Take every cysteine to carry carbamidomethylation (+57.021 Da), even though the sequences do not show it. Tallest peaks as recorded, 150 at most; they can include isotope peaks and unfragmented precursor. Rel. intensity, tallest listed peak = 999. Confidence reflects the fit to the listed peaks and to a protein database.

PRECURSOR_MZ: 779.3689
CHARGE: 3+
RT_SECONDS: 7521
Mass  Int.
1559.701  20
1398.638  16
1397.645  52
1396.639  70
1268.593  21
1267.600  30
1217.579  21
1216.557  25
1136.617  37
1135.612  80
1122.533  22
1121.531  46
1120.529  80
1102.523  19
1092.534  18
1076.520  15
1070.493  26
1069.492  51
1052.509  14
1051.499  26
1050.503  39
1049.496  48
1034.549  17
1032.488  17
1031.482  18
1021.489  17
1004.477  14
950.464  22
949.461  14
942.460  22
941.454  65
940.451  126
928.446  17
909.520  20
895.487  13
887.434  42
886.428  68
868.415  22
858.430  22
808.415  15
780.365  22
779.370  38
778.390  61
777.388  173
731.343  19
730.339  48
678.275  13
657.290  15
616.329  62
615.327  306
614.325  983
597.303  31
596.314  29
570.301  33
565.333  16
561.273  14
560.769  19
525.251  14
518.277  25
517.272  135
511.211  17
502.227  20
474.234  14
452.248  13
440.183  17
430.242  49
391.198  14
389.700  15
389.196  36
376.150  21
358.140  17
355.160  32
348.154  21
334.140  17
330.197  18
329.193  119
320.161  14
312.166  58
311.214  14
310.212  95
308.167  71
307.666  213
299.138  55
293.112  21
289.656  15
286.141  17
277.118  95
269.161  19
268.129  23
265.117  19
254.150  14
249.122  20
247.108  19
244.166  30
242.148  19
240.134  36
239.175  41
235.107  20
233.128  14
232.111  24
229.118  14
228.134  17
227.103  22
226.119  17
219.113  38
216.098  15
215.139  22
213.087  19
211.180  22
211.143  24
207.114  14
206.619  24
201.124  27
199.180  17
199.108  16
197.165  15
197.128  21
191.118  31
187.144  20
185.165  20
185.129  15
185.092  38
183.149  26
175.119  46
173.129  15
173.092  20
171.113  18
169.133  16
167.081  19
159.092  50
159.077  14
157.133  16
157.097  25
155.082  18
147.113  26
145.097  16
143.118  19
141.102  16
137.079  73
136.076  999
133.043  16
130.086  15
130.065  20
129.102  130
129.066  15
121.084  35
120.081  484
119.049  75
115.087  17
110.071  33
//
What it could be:
* (-17.03)-QKDFLDGVYAFEYYPSTPGR | 99%
Mods: cyclisation to pyroglutamate on the N-terminus; Chemical formula: C110H150N24O33; Calculated monoisotopic mass: 2335.0797 Da; Matched intensity: 79%; Cleavages seen: 15 of 19; Protein: Filamin-B (FLNB, O75369); Protein positions: 503-522; Species: Homo sapiens; Precursor neutral mass: 2335.085 Da; Residues whose order the peaks leave open: Q1-K2, L5-D6, G7-V8, P18-G19
Ion assignments: 136.076 Y immonium, 614.325 y6, 120.081 F immonium, 615.327 y6+i, 307.666 y6(2+), 777.388 y7, 517.272 y5, 129.102 int(GV-CO), 940.451 y8, 329.193 y3, 277.118 int(FE), 1120.529 b10, 137.079 Y immonium+i, 308.167 y6(2+)+i, 1396.639 b12, 886.428 b8, 941.454 y8+i, 616.329 y6+2i, 778.390 y7+i, 312.166 y3-NH3, 1397.645 b12+i, 1069.492 y9, 430.242 y4, 730.339 b6, 1049.496 b9, 1121.531 b10+i, 175.119 y1, 887.434 b8+i, 1050.503 b9+i, 779.370 parent(3+), 185.092 int(PS), 219.113 int(AF), 389.196 y7(2+), 240.134 b2, 121.084 F immonium+i, 355.160 b3, 597.303 b5-H2O, 191.118 int(AF-CO), 1267.600 b11, 596.314 y6-H2O, 201.124 int(LD-CO), 1070.493 y9+i, 1051.499 b9+2i, 518.277 y5+i, 157.097 int(GV), 1216.557 y10, 206.619 y4-H2O(2+), 1122.533 b10+2i, 942.460 y8+2i, 868.415 b8-H2O, 858.430 a8, 1268.593 b11+i, 293.112 int(EY), 348.154 int(AFE), 502.227 b4, 235.107 int(YA), 249.122 int(FE-CO), 1559.701 b13, 167.081 int(PS-H2O), 560.769 b10(2+), 265.117 int(EY-CO), 1102.523 b10-H2O, 731.343 b6+i, 330.197 y3+i, 1031.482 b9-H2O, 171.113 int(TP-CO), 155.082 int(PG), 1092.534 a10, 1032.488 b9-H2O+i, 440.183 int(FEY), 286.141 int(LDG), 1398.638 b12+2i, 199.108 int(TP), 389.700 y7(2+)+i, 207.114 y4-NH3(2+), 391.198 int(KDF), 320.161 int(GVY), 525.251 b9(2+), 229.118 int(LD), 474.234 a4, 1052.509 b9+3i, 561.273 b10(2+)+i

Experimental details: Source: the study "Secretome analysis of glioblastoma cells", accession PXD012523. The sample material stems from Homo sapiens. Sample details: strain: LN308 glioblastoma cell line; material: conditioned medium (secretome); medium: serum-free DMEM; extract: ethanol-precipitated proteins, tryptic digest. Cleavage enzyme: trypsin. MS instrument: Q Exactive | fragmentation: HCD.